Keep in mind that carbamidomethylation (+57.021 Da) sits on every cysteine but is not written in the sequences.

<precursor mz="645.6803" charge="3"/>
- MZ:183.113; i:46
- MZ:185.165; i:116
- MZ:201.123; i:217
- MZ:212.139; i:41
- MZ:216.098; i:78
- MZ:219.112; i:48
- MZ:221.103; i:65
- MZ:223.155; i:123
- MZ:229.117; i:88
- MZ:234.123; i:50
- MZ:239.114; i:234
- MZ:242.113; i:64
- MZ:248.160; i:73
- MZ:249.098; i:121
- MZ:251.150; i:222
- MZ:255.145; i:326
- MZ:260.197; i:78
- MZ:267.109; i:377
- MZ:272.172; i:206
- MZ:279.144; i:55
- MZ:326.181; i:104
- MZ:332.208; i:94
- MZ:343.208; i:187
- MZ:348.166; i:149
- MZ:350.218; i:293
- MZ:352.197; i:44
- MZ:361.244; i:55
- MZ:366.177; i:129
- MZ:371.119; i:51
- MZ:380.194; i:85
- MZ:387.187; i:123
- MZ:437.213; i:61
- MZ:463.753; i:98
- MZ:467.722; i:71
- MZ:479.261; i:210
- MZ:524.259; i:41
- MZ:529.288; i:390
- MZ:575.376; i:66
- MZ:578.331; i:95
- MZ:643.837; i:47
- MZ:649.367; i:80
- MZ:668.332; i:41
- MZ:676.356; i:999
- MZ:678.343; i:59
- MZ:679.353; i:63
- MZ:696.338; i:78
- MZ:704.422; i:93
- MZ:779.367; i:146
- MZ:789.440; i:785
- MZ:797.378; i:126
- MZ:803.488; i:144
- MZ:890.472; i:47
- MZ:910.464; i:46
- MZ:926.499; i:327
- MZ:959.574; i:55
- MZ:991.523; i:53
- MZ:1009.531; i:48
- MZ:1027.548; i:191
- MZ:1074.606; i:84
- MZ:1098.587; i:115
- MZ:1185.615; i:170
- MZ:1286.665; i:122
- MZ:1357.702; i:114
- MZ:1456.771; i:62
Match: VLHEVATSATHLFWAPR
Chance of being right: 99%
Formula: C90H135N25O23
Calculated monoisotopic mass: 1934.0163 Da
Mass error: +1.4 ppm
Intensity explained: 80%
Bonds covered: 13 of 16
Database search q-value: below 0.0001
Protein: Translation initiation factor (LMXM_17_1290, E9ARA1)
Residues: 484-500
Peak identities: a2 185.165; int. EV-28 201.123; int. TH-18 221.103; int. LH-28 223.155; int. EV 229.117; int. TH 239.114; int. HE-18 249.098; int. LH 251.150; y2-17 255.145; int. HE 267.109; y2 272.172; y3-17 326.181; b3-18 332.208; y3 343.208; int. HEV-18 348.166; b3 350.218; int. THL 352.197; int. HEV 366.177; int. LHE 380.194; int. HEVA 437.213; y7^2 463.753; b4 479.261; y4 529.288; b5 578.331; y11^2 643.837; b6 649.367; y5 676.356; y12^2 679.353; y6 789.440; b9-18 890.472; y7 926.499; b10-18 991.523; b10 1009.531; y8 1027.548; y9 1098.587; y10 1185.615; y11 1286.665; y12 1357.702; y13 1456.771

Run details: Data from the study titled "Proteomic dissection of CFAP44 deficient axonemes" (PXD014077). Source organism: Leishmania mexicana MHOM/GT/2001/U1103. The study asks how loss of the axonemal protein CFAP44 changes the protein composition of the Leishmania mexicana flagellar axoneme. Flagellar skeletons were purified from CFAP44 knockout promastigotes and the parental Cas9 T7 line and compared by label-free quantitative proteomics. Conditions of this sample: strain: MHOM/GT/2001/U1103 Cas9 T7; material: flagellar skeletons (axonemes) of promastigotes; genotype: parental (Cas9 T7); extract: detergent- and salt-insoluble flagellar skeleton fraction. Proteolysis: trypsin. Instrument and fragmentation method: Q Exactive, HCD.